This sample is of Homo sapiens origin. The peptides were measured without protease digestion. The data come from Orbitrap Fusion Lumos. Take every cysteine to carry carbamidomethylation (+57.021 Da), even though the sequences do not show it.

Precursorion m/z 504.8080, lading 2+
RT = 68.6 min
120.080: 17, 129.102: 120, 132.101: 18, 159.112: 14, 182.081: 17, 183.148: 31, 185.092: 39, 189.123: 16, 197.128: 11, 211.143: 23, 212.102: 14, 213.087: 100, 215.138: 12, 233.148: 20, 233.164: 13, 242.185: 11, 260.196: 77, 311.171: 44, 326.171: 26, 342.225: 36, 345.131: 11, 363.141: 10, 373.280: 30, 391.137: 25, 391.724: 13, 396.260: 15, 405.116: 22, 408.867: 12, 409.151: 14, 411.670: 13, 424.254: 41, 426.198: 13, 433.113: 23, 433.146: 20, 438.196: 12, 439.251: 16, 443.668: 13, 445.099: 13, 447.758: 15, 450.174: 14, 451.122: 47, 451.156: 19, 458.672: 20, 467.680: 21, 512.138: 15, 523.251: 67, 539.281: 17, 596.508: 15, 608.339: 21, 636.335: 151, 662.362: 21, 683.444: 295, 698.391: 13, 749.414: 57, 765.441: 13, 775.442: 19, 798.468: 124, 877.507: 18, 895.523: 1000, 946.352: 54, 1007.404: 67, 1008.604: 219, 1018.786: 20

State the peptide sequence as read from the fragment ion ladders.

For the precursor at m/z 504.8080 in charge state 2+, the neutral mass is 1007.601 Da.

y ladder from the C-terminus, baseline water + proton = 19.018:
y1 132.101: +113.083 = L/I
y2 260.196: +128.095 = K
y3 373.280: +113.084 = L/I
y 683.444: +310.164 = residues not identified by this step
y 798.468: +115.024 = D
y 895.523: +97.055 = P
The whole peptide (MH+) lies 113.09 above the last y ion, matching L/I

b ions in order from the N-terminus, measured from a proton (1.007):
b2 211.143: +210.136 = tentatively L/I + P, order unknown
b3 326.171: +115.028 = D
b 636.335: +310.164 = residues not identified by this step
b 749.414: +113.079 = L/I
b 877.507: +128.093 = K
Last b -> MH+ - H2O (whole peptide): 113.09 = L/I

From these steps alone: LPD[310.164]LKL. Mass does not tell L from I, so L stands for either.

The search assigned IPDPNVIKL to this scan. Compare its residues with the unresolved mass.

310.164 Da is PNV, whose residues add up to 310.164.
The peptide's calculated mass is 1007.602 Da.

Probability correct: 99%
Peak identities:
| m/z | ion |
|---|---|
| 895.52 | y8 |
| 683.44 | y6 |
| 1008.60 | prec |
| 636.34 | b6 |
| 798.47 | y7 |
| 213.09 | int. PD |
| 260.20 | y2 |
| 523.25 | int. PDPNV |
| 749.41 | b7 |
| 311.17 | int. PNV |
| 424.25 | int. PNVI |
| 185.09 | int. PD-CO |
| 342.23 | y6 2+ |
| 183.15 | a2 |
| 373.28 | y3 |
| 326.17 | b3 |
| 211.14 | b2 |
| 608.34 | a6 |
| 132.10 | y1 |
| 877.51 | b8 |
| 212.10 | int. PN |
| 426.20 | int. DPNV |
| 242.19 | y2-H2O |